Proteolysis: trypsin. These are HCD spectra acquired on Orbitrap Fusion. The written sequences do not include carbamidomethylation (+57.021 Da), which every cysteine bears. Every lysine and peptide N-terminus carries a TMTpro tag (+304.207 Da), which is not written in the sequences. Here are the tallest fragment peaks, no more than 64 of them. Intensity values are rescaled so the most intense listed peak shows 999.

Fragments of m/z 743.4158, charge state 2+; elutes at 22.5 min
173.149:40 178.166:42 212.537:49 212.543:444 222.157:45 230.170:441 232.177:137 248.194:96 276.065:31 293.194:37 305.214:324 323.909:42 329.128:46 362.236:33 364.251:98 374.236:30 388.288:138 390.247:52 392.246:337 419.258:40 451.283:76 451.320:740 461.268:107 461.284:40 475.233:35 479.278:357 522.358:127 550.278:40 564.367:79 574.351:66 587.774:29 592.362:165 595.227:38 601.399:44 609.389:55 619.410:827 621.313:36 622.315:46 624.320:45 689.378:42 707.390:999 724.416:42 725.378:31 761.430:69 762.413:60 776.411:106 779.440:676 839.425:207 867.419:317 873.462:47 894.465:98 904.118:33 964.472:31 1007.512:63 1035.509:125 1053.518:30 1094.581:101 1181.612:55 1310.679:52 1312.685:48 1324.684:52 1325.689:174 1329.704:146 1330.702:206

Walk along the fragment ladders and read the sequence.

Precursor neutral mass is 1484.817 Da (m/z 743.4158, charge state 2+).

From the C-terminus, the y series, with water plus one proton (19.018) as its origin:
y1 451.320: +432.302 = K(+304.21)
y2 522.358: +71.038 = A
y3 619.410: +97.052 = P
y4 779.440: +160.030 = C(+57.02)
y5 894.465: +115.025 = D
y7 1094.581: +200.116 = a gap that could be L/I + S, or T + V
From: last y ion; to: whole peptide (MH+); difference: 391.24 = S with the terminal +304.21

b series, read from the N-terminus, starting from a proton (1.007):
b1 392.246: +391.239 = S with the terminal +304.21
b2 479.278: +87.032 = S
b3 592.362: +113.084 = L/I
b4 707.390: +115.028 = D
b5 867.419: +160.029 = C(+57.02)
b6 964.472: +97.053 = P
b7 1035.509: +71.037 = A
Final b -> MH+ less water: 432.30 = K(+304.21)

The matched peptide reads SSLDCPAK and has a calculated mass of 1484.815 Da. These steps cannot tell L from I.

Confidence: confident, 99%
Matched peaks: 707.390 = b4; 619.410 = y3; 451.320 = y1; 779.440 = y4; 479.278 = b2; 392.246 = b1; 305.214 = whole tag; 867.419 = b5; 839.425 = a5; 592.362 = b3; 522.358 = y2; 1035.509 = b7; 461.268 = b2-18; 1094.581 = y7; 364.251 = a1; 894.465 = y5; 564.367 = a3; 451.283 = a2; 761.430 = y4-18; 574.351 = b3-18; 1007.512 = a7; 762.413 = y4-17; 329.128 = internal CPA; 601.399 = y3-18; 689.378 = b4-18; 964.472 = b6; 276.065 = internal DC